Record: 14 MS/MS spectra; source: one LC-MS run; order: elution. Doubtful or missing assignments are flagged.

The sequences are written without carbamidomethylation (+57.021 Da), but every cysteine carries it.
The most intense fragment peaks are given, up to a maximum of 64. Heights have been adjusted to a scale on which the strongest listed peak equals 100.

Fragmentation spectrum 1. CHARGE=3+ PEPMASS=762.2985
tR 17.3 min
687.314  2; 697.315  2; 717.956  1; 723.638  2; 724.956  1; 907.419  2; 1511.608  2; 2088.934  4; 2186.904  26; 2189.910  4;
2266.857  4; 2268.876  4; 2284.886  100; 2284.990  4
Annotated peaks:
907.419 y9
2284.886 prec
First choice: NS[Phospho]SRDSGRGDS[Phospho]VSDSGSDALR
ID confidence: 5%
Alternatives: NSS[Phospho]RDSGRGDS[Phospho]VSDSGSDALR [5%]; NS[Phospho]SRDS[Phospho]GRGDSVSDSGSDALR [5%]; NSS[Phospho]RDS[Phospho]GRGDSVSDSGSDALR [5%]
Too few site-determining ions to place the modification firmly.

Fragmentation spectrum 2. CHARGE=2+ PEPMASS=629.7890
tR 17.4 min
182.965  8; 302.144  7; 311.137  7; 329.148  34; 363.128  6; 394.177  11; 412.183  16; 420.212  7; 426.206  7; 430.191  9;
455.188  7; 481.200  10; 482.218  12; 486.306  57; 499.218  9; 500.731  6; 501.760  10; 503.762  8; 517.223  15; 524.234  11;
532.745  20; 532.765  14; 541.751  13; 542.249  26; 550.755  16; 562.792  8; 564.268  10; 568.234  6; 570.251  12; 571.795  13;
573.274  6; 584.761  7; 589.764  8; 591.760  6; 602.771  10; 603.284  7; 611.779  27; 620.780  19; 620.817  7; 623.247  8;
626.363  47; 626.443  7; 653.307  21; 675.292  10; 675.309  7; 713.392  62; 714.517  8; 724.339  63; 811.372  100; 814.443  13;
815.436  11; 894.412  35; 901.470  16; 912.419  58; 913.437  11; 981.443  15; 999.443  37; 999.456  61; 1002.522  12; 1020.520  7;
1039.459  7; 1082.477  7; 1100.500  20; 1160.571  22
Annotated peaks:
329.148 b4-18
430.191 b5-18
486.306 y4
501.760 y10-98(2+)
517.223 b6-18
541.751 y10-18(2+)
542.249 y10-17(2+)
550.755 y10(2+)
620.780 prec-18(2+)
626.363 y6-98
653.307 y5
675.292 b8-98
713.392 y7-98
724.339 y6
811.372 y7
814.443 y8-98
894.412 y8-18
901.470 y9-98
912.419 y8
981.443 y9-18
999.456 y9
1002.522 y10-98
1100.500 y10
First choice: SATSTSAS[Phospho]PTLR
ID confidence: 99%
Precursor error: +2.6 ppm
Cleavages seen: 7 of 11

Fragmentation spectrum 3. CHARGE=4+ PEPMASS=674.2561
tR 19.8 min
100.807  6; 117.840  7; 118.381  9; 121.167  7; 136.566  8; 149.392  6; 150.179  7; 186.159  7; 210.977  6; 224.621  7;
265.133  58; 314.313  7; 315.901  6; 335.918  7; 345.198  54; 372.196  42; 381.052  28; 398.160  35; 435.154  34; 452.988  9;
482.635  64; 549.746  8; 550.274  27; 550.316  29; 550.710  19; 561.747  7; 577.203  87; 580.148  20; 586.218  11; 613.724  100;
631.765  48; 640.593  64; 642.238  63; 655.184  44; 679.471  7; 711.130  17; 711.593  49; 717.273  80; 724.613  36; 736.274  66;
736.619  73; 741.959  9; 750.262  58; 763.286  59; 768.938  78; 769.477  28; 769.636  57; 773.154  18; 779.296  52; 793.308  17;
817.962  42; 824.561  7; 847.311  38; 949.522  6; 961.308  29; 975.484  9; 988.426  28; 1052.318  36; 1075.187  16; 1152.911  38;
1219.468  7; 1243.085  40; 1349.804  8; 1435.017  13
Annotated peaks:
372.196 b3-18
435.154 internal FGDD
613.724 y22(4+)
631.765 y11(2+)
711.593 y19(3+)
736.274 b14-98(2+)
768.938 y21(3+)
779.296 y14(2+)
817.962 y22(3+)
988.426 y9
1152.911 y21(2+)
First choice: ELFGDDSEDEGAS[Phospho]HHSGSDNHSER
ID confidence: 65%
Alternatives: ELFGDDS[Phospho]EDEGASHHSGSDNHSER [15%]
Too few site-determining ions to place the modification firmly.

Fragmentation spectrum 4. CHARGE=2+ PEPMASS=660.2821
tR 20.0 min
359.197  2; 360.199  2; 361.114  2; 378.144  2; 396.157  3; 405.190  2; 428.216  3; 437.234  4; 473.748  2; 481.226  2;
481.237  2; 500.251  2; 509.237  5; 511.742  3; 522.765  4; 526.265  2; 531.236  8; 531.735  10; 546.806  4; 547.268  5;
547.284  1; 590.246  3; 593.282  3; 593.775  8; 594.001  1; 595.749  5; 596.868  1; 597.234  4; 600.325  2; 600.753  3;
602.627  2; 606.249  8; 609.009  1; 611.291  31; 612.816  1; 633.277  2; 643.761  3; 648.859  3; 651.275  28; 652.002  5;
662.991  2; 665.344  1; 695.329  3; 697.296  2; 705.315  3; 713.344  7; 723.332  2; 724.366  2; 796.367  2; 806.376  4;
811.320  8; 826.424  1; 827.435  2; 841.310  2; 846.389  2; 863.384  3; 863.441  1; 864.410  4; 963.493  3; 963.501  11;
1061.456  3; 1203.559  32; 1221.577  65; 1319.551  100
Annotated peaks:
359.197 y3
378.144 b3-18
396.157 b3
428.216 y4-98
509.237 b4
531.236 y9(2+)
531.735 y9(2+) iso1
595.749 y10(2+)
597.234 y5
606.249 b5-18
611.291 prec-98(2+)
651.275 prec-18(2+)
705.315 b6-18
713.344 y7-98
723.332 b6
811.320 y7
826.424 y8-98
863.384 b8-98
963.493 y9-98
1061.456 y9
1319.551 prec
First choice: EEHLDVAS[Phospho]PDK
ID confidence: 99%
Precursor error: +4.1 ppm
Cleavages seen: 6 of 10

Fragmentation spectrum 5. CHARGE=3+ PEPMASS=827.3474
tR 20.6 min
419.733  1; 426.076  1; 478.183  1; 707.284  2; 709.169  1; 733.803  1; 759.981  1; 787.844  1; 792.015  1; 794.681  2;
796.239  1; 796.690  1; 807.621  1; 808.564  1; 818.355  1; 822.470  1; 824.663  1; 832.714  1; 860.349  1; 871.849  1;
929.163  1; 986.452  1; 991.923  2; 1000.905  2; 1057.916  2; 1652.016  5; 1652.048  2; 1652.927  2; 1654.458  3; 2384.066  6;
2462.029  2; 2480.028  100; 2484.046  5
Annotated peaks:
794.681 prec-98(3+)
860.349 y16(2+)
991.923 b19(2+)
2480.028 prec
First choice: DKTESVTSGPMS[Phospho]PEGSPSKS[Phospho]PSK
ID confidence: 10%
Alternatives: DKTESVTSGPMSPEGS[Phospho]PSKS[Phospho]PSK [10%]; DKTESVTSGPMS[Phospho]PEGSPSKSPS[Phospho]K [5%]; DKTESVTSGPMSPEGS[Phospho]PSKSPS[Phospho]K [5%]
Too few site-determining ions to place the modification firmly.

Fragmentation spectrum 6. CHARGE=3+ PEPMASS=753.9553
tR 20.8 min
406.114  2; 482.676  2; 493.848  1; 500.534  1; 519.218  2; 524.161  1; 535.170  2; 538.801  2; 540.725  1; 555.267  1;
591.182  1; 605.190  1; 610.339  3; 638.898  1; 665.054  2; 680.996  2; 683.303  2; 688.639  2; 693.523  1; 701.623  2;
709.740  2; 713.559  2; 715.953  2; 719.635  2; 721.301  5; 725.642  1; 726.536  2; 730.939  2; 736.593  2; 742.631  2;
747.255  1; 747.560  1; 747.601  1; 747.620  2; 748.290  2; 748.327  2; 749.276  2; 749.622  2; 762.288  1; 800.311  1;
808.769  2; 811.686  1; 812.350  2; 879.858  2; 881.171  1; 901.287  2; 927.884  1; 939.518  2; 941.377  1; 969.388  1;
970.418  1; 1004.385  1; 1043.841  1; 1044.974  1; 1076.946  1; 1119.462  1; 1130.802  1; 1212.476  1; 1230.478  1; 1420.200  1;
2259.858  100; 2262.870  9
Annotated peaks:
406.114 b3
610.339 y6
721.301 prec-98(3+)
748.290 prec-17(3+)
762.288 y14(2+)
927.884 y17(2+)
969.388 y18-98(2+)
2259.858 prec
First choice: SHT[Phospho]PSFTSCSSSHS[Phospho]PPGPSR
ID confidence: 25%
Alternatives: S[Phospho]HTPSFTSCSSSHS[Phospho]PPGPSR [15%]
Too few site-determining ions to place the modification firmly.

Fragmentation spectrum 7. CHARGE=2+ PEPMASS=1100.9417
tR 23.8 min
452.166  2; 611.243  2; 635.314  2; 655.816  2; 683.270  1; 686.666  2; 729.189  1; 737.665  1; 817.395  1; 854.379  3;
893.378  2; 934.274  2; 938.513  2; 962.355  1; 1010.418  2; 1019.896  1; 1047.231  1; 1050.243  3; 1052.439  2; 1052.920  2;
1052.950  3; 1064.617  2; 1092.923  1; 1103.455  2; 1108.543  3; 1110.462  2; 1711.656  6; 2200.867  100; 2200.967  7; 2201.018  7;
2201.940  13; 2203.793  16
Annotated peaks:
635.314 y5
1110.462 y10
1711.656 y14
2200.867 prec
First choice: LSSSDRYS[Phospho]DASDDSFSEPR
ID confidence: 25%
Alternatives: LSSSDRY[Phospho]SDASDDSFSEPR [20%]
Too few site-determining ions to place the modification firmly.

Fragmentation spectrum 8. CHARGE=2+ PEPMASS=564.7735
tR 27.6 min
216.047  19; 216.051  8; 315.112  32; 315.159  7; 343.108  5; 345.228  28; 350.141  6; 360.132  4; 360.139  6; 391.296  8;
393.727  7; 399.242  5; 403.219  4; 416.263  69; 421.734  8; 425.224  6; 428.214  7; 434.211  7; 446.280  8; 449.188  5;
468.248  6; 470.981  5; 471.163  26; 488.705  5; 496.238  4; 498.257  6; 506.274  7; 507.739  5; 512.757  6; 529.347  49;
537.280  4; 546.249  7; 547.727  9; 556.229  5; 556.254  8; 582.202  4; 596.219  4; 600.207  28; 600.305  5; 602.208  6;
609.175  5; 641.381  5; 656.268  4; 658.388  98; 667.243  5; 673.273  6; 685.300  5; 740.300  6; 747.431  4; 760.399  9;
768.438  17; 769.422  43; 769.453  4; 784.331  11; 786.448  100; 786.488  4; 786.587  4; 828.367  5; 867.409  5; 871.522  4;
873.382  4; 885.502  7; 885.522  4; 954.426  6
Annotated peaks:
315.112 a2
343.108 b2
345.228 y3
393.727 y7(2+)
399.242 y4-17
416.263 y4
471.163 b3
529.347 y5
556.254 prec-17(2+)
582.202 b4-18
600.207 b4
658.388 y6
768.438 y7-18
769.422 y7-17
784.331 b6
786.448 y7
885.522 y8
954.426 b8
First choice: Y[Phospho]VQELAAVR
ID confidence: 99%
Precursor error: -4.6 ppm
Cleavages seen: 7 of 8

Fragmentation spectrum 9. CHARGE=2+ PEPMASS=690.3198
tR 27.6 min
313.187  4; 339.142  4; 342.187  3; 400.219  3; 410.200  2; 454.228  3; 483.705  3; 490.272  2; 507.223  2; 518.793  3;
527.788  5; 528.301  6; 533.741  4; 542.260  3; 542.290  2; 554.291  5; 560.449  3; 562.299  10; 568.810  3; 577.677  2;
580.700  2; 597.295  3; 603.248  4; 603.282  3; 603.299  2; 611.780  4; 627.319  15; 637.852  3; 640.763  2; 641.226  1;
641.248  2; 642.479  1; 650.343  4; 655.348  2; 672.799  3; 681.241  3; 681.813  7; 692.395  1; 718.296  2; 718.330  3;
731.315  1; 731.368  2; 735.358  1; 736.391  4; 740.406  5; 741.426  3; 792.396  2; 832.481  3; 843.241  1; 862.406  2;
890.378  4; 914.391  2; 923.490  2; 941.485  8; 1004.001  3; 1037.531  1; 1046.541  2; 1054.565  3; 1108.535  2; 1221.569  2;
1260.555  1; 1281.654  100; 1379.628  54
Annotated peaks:
490.272 y4
527.788 y9(2+)
542.260 b6-98
562.299 y10-98(2+)
627.319 y5
655.348 b7-98
681.813 prec-17(2+)
740.406 y6
792.396 b8-98
890.378 b8
941.485 y8
1037.531 y9-17
1054.565 y9
1221.569 y10
1379.628 prec
First choice: SAS[Phospho]LSNLHSLDR
ID confidence: 98%
Precursor error: +0.6 ppm
Cleavages seen: 6 of 11

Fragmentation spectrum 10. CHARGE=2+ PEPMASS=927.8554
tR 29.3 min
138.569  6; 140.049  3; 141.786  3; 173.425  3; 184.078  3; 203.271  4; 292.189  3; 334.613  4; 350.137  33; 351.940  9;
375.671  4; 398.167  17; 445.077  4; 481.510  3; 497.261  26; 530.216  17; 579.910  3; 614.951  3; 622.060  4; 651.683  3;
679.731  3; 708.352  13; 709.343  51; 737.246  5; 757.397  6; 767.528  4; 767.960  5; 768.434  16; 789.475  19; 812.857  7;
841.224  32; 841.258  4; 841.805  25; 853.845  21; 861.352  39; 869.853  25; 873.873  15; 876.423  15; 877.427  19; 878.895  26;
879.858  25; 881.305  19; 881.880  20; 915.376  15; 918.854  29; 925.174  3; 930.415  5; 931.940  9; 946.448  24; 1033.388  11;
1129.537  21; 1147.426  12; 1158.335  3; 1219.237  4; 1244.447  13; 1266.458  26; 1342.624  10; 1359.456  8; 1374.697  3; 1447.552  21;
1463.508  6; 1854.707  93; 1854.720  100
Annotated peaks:
530.216 b6-98
841.805 y14(2+)
876.423 y7
881.305 b9-98
918.854 prec-18(2+)
1129.537 y10-98
1244.447 b12
1359.456 b13
1447.552 b14-98
1854.707 prec
First choice: ATSSS[Phospho]NPSS[Phospho]PAPDWYK
ID confidence: 25%
Alternatives: ATSS[Phospho]SNPSS[Phospho]PAPDWYK [25%]; ATS[Phospho]SSNPSS[Phospho]PAPDWYK [10%]; AT[Phospho]SSSNPSS[Phospho]PAPDWYK [10%]
Too few site-determining ions to place the modification firmly.

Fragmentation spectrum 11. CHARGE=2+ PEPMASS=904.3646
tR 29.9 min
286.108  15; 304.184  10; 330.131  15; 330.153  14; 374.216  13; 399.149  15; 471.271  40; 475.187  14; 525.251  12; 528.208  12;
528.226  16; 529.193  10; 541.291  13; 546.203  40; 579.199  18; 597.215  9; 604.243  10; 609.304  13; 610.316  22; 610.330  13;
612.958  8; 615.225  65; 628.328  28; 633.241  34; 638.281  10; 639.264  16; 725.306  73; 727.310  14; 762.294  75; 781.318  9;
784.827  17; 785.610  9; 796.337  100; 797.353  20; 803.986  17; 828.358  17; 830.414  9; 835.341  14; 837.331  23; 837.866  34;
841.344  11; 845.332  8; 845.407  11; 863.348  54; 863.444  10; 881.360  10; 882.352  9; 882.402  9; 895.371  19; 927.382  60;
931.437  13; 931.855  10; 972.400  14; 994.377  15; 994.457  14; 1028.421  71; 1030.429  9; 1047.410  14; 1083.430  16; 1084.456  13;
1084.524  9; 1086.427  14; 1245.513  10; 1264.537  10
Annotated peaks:
330.131 b3
374.216 y3
399.149 b4-18
471.271 y4
546.203 b5
615.225 b6-18
633.241 b6
725.306 y6
762.294 b7-18
796.337 y7
863.348 b8-18
881.360 b8
895.371 prec-18(2+)
927.382 y8
994.377 b9-18
1028.421 y9
1083.430 b10
1245.513 y11-17
First choice: [Acetyl]-AESSESFTMASS[Phospho]PAQR
ID confidence: 90%
Alternatives: [Acetyl]-AESSESFTMAS[Phospho]SPAQR [5%]
Too few site-determining ions to place the modification firmly.
Precursor error: +0.8 ppm
Cleavages seen: 9 of 15

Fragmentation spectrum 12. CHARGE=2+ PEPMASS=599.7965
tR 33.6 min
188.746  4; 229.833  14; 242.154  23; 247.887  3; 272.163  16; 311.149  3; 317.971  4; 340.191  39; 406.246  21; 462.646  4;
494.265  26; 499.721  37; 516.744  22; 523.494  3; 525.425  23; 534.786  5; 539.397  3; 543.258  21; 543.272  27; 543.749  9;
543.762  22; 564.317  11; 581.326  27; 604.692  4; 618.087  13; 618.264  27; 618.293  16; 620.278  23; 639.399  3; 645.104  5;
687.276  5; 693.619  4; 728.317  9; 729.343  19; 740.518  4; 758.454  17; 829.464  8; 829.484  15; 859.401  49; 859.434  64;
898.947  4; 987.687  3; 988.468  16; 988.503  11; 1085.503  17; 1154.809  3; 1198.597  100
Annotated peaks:
340.191 b3
543.258 y8(2+)
543.762 y8(2+) iso1
581.326 b5
618.264 y4
728.317 y5-18
859.401 y6
988.468 y7
1085.503 y8
First choice: LPELQVY[Phospho]TR
ID confidence: 85%
Alternatives: LPELQVYT[Phospho]R [10%]
Too few site-determining ions to place the modification firmly.
Precursor error: -0.9 ppm
Cleavages seen: 4 of 8

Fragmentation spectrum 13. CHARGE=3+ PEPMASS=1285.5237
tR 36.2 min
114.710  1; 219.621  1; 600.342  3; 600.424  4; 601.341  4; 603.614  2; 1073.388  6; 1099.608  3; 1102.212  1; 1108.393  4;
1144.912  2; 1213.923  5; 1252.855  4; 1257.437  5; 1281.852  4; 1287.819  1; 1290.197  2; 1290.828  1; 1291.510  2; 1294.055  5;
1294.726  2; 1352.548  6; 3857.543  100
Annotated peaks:
600.342 y5
1073.388 b19(2+)
1213.923 b21(2+)
1252.855 prec-98(3+)
1257.437 b22(2+)
1352.548 y23(2+)
First choice: NGFPHPEPDCNPS[Phospho]EAASEES[Phospho]NSEIEQEIPVEQK
ID confidence: 10%
Alternatives: NGFPHPEPDCNPS[Phospho]EAAS[Phospho]EESNSEIEQEIPVEQK [10%]; NGFPHPEPDCNPSEAAS[Phospho]EES[Phospho]NSEIEQEIPVEQK [10%]; NGFPHPEPDCNPS[Phospho]EAASEESNS[Phospho]EIEQEIPVEQK [5%]
Too few site-determining ions to place the modification firmly.

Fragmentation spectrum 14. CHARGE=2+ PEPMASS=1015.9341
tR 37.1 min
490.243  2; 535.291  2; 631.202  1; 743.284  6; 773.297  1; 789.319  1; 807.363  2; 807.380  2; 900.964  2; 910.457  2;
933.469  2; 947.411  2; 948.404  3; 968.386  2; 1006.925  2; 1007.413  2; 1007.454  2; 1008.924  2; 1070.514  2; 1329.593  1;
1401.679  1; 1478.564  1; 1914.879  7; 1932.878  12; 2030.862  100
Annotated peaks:
535.291 y5
743.284 b7
789.319 y7
947.411 y18(2+)
1006.925 prec-18(2+)
1007.413 prec-17(2+)
1070.514 b10
1329.593 b13
1401.679 y13
1478.564 b14-18
First choice: HGS[Phospho]GPNIILTGDSS[Phospho]PGFSK
ID confidence: 85%
Precursor error: -0.5 ppm
Cleavages seen: 7 of 18

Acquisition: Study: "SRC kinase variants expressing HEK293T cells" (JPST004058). The sample analysed here came from Homo sapiens. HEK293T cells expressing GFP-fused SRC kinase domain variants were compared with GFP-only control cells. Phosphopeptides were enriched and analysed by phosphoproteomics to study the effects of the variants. Experimental condition: strain: HEK293T; material: cell lysate; extract: TiO2 phosphopeptide enrichment. The digest was prepared with trypsin.